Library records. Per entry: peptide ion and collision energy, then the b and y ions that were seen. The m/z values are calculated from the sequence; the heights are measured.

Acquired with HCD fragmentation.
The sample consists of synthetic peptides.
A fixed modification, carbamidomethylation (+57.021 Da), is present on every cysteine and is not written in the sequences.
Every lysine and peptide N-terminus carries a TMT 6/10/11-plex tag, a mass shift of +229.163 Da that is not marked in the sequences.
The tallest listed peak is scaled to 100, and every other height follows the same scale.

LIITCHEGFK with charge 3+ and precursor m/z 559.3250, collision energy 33
343.254 7 b1
376.276 39 y1
423.737 26 y5^2
456.338 16 b2
484.283 29 b6^2
503.753 4 y6^2
523.344 15 y2
548.805 49 b7^2
554.276 4 y7^2
569.422 17 b3
577.315 16 b8^2
580.366 100 y3
670.470 21 b4
709.408 60 y4
830.501 43 b5
846.467 8 y5

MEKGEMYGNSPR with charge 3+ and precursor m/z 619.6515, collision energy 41
175.119 89 y1
272.172 44 y2
359.204 14 y3
361.211 32 b1
424.259 11 b3^2
452.770 15 b4^2
490.253 33 b2
517.291 100 b5^2
530.268 28 y5
582.812 72 b6^2
664.343 33 b7^2
684.351 18 y10^2
692.854 58 b8^2
693.331 54 y6
748.872 18 y11^2
749.875 57 b9^2
793.391 15 b10^2
824.372 37 y7
953.415 6 y8
1010.436 35 y9

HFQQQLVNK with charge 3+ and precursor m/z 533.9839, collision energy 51
184.118 6 b1^2
257.652 3 b2^2
321.682 17 b3^2
367.229 100 b1
376.276 19 y1
385.711 6 b4^2
490.319 28 y2
514.298 37 b2
589.387 13 y3
642.356 22 b3
702.471 3 y4
770.415 6 b4

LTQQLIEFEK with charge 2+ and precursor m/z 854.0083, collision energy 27
343.254 88 b1
376.276 94 y1
444.302 44 b2
505.318 38 y2
572.361 44 b3
652.387 81 y3
700.419 75 b4
781.429 100 y4
813.503 75 b5
894.513 94 y5
926.587 81 b6
1007.597 62 y6
1055.630 69 b7
1135.656 38 y7
1202.698 31 b8
1263.715 38 y8
1331.741 56 b9
1364.762 88 y9

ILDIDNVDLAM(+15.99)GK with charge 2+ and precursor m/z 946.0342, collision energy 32
343.254 57 b1
376.276 10 y1
433.297 29 y2
456.338 33 b2
571.365 100 b3
580.333 10 y3
651.370 10 y4
684.449 19 b4
764.454 24 y5
799.476 57 b5
879.481 19 y6
913.519 19 b6
1012.588 19 b7
1092.592 14 y8
1127.615 43 b8
1207.619 10 y9
1240.699 14 b9
1311.736 14 b10
1320.703 10 y10
1435.730 5 y11
1548.814 10 y12

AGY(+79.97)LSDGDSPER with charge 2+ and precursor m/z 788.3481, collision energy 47
175.119 75 y1
301.207 27 b1
304.162 5 y2
358.229 26 b2
401.214 18 y3
488.246 100 y4
601.258 26 b3
603.273 3 y5
660.295 42 y6
714.343 7 b4
775.322 6 y7
801.375 4 b5
862.354 5 y8
916.401 7 b6

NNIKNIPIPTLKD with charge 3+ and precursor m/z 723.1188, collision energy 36
344.213 3 b1
401.747 10 y5^2
458.256 4 b2
464.803 8 b4^2
491.303 9 y2
521.824 68 b5^2
571.340 4 b3
578.366 100 b6^2
604.387 8 y3
626.893 12 b7^2
683.435 40 b8^2
705.434 6 y4
782.485 3 b10^2
799.008 3 y10^2
802.487 69 y5
855.550 1 y11^2
912.572 1 y12^2
915.571 4 y6
1012.624 33 y7
1042.641 5 b5
1125.708 1 y8
1155.725 6 b6
1365.862 3 b8

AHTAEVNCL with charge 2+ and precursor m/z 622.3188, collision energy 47
132.102 5 y1
292.133 20 y2
301.207 63 b1
305.679 35 b4^2
370.200 47 b5^2
419.735 2 b6^2
438.266 100 b2
539.314 45 b3
610.351 43 b4
739.394 46 b5
838.462 3 b6
952.505 2 b7

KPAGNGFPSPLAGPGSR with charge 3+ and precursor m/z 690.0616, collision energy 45
175.119 100 y1
262.151 7 y2
294.218 21 b1^2
377.714 4 y8^2
378.263 13 b3^2
406.773 16 b4^2
416.225 21 y4
463.795 79 b5^2
473.247 32 y5
492.306 84 b6^2
544.284 60 y6
565.840 38 b7^2
587.428 79 b1
657.368 40 y7
657.882 22 b9^2
706.409 5 b10^2
754.421 63 y8
841.453 32 y9
926.582 16 b5
938.505 77 y10
983.604 18 b6
1085.574 10 y11
1130.672 8 b7
1142.595 8 y12
1481.750 17 y16

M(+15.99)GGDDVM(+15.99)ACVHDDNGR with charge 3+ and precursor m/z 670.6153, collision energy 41
175.119 21 y1
232.140 11 y2
346.183 100 y3
357.152 58 y6^2
377.206 7 b1
406.686 8 y7^2
434.227 3 b2
461.210 68 y4
486.701 8 y8^2
491.249 5 b3
522.220 10 y9^2
576.237 74 y5
606.275 14 b4
713.296 97 y6
721.302 98 b5
812.365 42 y7
820.371 50 b6
967.406 5 b7
972.395 30 y8
1038.443 3 b8
1043.432 35 y9

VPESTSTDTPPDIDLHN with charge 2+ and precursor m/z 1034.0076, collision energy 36
133.061 2 y1
270.120 76 y2
329.239 100 b1
383.204 19 y3
426.291 2 b2
498.231 11 y4
555.334 15 b3
611.315 8 y5
642.366 9 b4
726.342 3 y6
743.414 11 b5
823.394 6 y7
830.446 6 b6
920.447 28 y8
931.493 5 b7
967.981 2 b16^2
1021.495 7 y9
1046.520 46 b8
1147.568 34 b9
1456.700 5 b12
1684.812 2 b14

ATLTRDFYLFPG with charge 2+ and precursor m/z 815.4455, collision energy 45
173.092 100 y2
301.207 26 b1
320.160 6 y3
402.255 29 b2
444.261 46 b6^2
515.339 32 b3
517.795 10 b7^2
599.327 11 b8^2
616.387 17 b4
655.869 2 b9^2
772.488 4 b5
887.515 10 b6
1034.583 5 b7
1197.646 5 b8
1228.636 2 y10
1329.684 1 y11

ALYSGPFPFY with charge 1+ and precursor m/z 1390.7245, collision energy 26
301.207 6 b1
414.291 16 b2
426.202 20 y3
573.271 2 y4
577.355 38 b3
664.387 46 b4
670.324 6 y5
721.408 38 b5
727.345 6 y6
814.377 8 y7
818.461 5 b6
965.529 100 b7
977.440 8 y8
1062.582 3 b8
1090.524 6 y9
1209.651 37 b9

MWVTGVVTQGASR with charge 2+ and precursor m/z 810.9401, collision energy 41
175.119 44 y1
262.151 7 y2
361.211 100 b1
390.210 12 y4
518.268 9 y5
547.290 62 b2
619.316 11 y6
646.358 30 b3
718.384 10 y7
747.406 17 b4
804.428 57 b5
817.453 6 y8
874.474 21 y9
903.496 32 b6
975.522 35 y10
1002.564 9 b7
1074.590 21 y11
1103.612 3 b8
1260.670 25 y12
1446.761 6 b12